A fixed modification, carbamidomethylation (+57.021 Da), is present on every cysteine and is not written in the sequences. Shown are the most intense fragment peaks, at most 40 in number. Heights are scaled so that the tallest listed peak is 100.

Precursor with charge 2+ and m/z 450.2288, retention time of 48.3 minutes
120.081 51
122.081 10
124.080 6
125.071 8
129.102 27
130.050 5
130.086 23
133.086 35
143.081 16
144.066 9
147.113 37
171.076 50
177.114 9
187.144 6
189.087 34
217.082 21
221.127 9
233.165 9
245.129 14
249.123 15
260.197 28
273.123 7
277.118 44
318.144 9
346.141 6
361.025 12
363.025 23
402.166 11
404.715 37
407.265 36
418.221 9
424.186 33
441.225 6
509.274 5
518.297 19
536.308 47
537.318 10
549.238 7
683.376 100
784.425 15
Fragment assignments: 147.11 = y1 +K, 260.20 = y2 +L, 407.27 = y3 +F, 536.31 = y4 +E, 683.38 = y5 +F, 784.43 = y6 +T, 217.08 = b2 +N[Deamidated]T, 129.10 = y1-H2O, 130.09 = y1-NH3, 518.30 = y4-H2O, 346.14 = b3-H2O, 189.09 = a2, 441.23 = p-H2O 2+, 221.13 = int TF-CO, 249.12 = int TF, 277.12 = int FE, 424.19 = int FEF, 120.08 = F immonium
Peptide: N[Deamidated]TFEFLK - 99%
PTMs: deamidation on N1
Molecular formula: C43H62N8O13
Precursor error: -0.7 ppm
Matched intensity: 64%
Protein match: Dual specificity protein kinase CLK3 (CLK3, P49761)
Residues: 242-248
Taxon: Homo sapiens
Stretches of unproven order: none

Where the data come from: Species of origin: Homo sapiens. The protease here was trypsin. The peptide ions were fragmented by HCD.